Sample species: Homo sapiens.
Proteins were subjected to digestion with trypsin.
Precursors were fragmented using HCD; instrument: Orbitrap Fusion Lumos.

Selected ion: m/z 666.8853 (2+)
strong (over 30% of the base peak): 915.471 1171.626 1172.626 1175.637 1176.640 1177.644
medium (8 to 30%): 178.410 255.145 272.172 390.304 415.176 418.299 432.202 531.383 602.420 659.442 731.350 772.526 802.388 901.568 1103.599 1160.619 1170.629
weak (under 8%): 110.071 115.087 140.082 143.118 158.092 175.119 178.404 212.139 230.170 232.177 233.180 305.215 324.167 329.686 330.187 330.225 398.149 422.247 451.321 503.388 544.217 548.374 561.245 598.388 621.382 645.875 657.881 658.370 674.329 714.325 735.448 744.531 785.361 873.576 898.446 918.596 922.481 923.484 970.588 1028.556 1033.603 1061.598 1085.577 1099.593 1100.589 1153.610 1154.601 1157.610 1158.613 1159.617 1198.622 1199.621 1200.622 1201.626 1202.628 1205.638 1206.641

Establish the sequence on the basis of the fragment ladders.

Neutral precursor mass: 1331.756 Da, from m/z 666.8853 at charge 2+.

y series, C-terminal end first, starting from the mass of water plus a proton (19.018):
y1 175.119: +156.101 = R
y2 272.172: +97.053 = P
y3 432.202: +160.030 = C(+57.02)
y4 561.245: +129.043 = E
y5 674.329: +113.084 = L/I
y6 731.350: +57.021 = G
y7 802.388: +71.038 = A
y8 915.471: +113.083 = L/I
Beyond the last y ion, up to the whole peptide (MH+): 417.29 = L/I with the terminal +304.21

b ladder, starting at 1.007 for a proton, read from the N-terminus:
b1 418.299: +417.292 = L/I with the terminal +304.21
b2 531.383: +113.084 = L/I
b3 602.420: +71.037 = A
b4 659.442: +57.022 = G
b5 772.526: +113.084 = L/I
b6 901.568: +129.042 = E
b7 1061.598: +160.030 = C(+57.02)
From the last b ion up to MH+ less water: 253.15 = tentatively P + R, order unknown

The peptide that matches is (+304.21)-LLAGIEC(+57.02)PR, with a calculated mass of 1331.756 Da. The mass differences alone cannot distinguish L from I.

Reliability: confident
Fragment ions: y_1-NH3 = 158.092; y_1 = 175.119; y_2-NH3 = 255.145; y_2 = 272.172; intact tag = 305.215; a_1 = 390.304; y_3-NH3 = 415.176; b_1 = 418.299; y_3 = 432.202; a_2 = 503.388; b_2 = 531.383; y_4-NH3 = 544.217; y_4 = 561.245; b_3 = 602.420; prec-H2O++ = 657.881; prec-NH3++ = 658.370; b_4 = 659.442; y_5 = 674.329; y_6-NH3 = 714.325; y_6 = 731.350; a_5 = 744.531; b_5 = 772.526; y_7-NH3 = 785.361; y_7 = 802.388; a_6 = 873.576; y_8-NH3 = 898.446; b_6 = 901.568; y_8 = 915.471; a_7 = 1033.603; b_7 = 1061.598